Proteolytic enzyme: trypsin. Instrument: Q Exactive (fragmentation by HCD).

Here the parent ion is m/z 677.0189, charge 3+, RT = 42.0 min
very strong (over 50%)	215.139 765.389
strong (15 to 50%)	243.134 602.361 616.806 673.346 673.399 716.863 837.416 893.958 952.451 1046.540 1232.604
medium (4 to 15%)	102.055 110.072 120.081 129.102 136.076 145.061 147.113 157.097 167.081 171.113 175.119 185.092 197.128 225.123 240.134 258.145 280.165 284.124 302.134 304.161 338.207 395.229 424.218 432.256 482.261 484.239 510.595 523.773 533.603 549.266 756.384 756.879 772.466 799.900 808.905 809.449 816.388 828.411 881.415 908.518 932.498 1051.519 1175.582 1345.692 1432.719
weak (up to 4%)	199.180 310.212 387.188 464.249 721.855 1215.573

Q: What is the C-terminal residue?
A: Arginine [R].

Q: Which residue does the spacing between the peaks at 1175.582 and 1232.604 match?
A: The distance between the peaks is 57.022, which fits the residue mass of glycine (G), 57.021.

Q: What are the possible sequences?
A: ELLGSPSLGENC(cam)VAGLKER
Confidence: 99%

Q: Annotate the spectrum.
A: 765.389 is y14^2+, 215.139 is a2, 1232.604 is y11, 243.134 is b2, 673.399 is y6, 837.416 is y16^2+, 616.806 is y11^2+, 716.863 is y13^2+, 1046.540 is y9, 602.361 is y5, 673.346 is y12^2+, 893.958 is y17^2+, 808.905 is y15^2+, 772.466 is y7, 338.207 is b3-H2O, 175.119 is y1, 932.498 is y8, 185.092 is int. SP, 432.256 is y3, 756.879 is y14-NH3^2+, 1175.582 is y10, 1345.692 is y12, 225.123 is b2-H2O, 1432.719 is y13, 258.145 is int. KE, 828.411 is y16-H2O^2+, 171.113 is int. LG, 756.384 is y14-H2O^2+, 304.161 is y2, 157.097 is int. SP-CO, 167.081 is int. SP-H2O, 482.261 is b5-H2O, 102.055 is a1, 240.134 is int. KE-H2O, 523.773 is y9^2+, 395.229 is b4-H2O, 145.061 is int. GS, 799.900 is y15-H2O^2+, 484.239 is int. PSLGE, 1215.573 is y11-NH3, 387.188 is int. SLGE

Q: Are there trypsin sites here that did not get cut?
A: 1, after K17.

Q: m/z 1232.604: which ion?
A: Ion: y11. m/z: 1232.604. Corresponds to the last 11 residues (GENCVAGLKER), charge 1+.

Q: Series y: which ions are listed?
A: y1, y2, y3, y5, y6, y7, y8, y9, y10, y11, y12, y13, y14, y15, y16 and y17.

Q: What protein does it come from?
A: Unconventional myosin-XVIIIb (MYO18B, Q8IUG5), residues 1671 to 1689.